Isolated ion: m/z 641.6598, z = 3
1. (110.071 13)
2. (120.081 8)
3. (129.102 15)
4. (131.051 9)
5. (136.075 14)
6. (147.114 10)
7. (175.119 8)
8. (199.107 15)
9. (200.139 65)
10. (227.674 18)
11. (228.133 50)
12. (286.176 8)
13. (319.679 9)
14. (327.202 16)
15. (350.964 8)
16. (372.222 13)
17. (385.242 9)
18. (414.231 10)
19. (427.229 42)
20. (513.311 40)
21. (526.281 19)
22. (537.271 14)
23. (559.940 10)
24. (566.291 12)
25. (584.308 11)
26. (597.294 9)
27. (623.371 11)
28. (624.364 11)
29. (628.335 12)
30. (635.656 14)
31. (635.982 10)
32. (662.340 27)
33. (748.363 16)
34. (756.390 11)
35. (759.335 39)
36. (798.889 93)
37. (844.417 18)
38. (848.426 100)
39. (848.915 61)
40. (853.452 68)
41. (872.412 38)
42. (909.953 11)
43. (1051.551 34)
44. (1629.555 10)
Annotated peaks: 175.119 y1 | 513.311 y4 | 628.335 y5 | 756.390 y6 | 853.452 y7 | 427.229 y7(2+) | 1051.551 y9 | 526.281 y9(2+) | 748.363 y13(2+) | 798.889 y14(2+) | 848.426 y15(2+) | 228.133 b2 | 327.202 b3 | 759.335 b7 | 872.412 b8 | 200.139 a2 | 635.656 prec-18(3+) | 635.982 prec-17(3+) | 199.107 internal PT | 110.071 H immonium
Candidate: NLVTGDHIPTPQDLPQR with a sodium ion in place of a proton (+21.982 Da) (unlocalised) (prob. 90%)
Source protein: Alpha-endosulfine (ENSA, O43768); Protein positions: 90-106; Organism: Homo sapiens; Neutral mass: 1921.958 Da

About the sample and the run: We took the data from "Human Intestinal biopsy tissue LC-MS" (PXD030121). The sample material stems from Homo sapiens. Sample conditions: material: colon biopsy tissue; clinical group: severe ulcerative colitis; treatment: none (no infliximab history). Protein cleavage by trypsin. Precursors were fragmented using HCD; instrument: Orbitrap Exploris 480.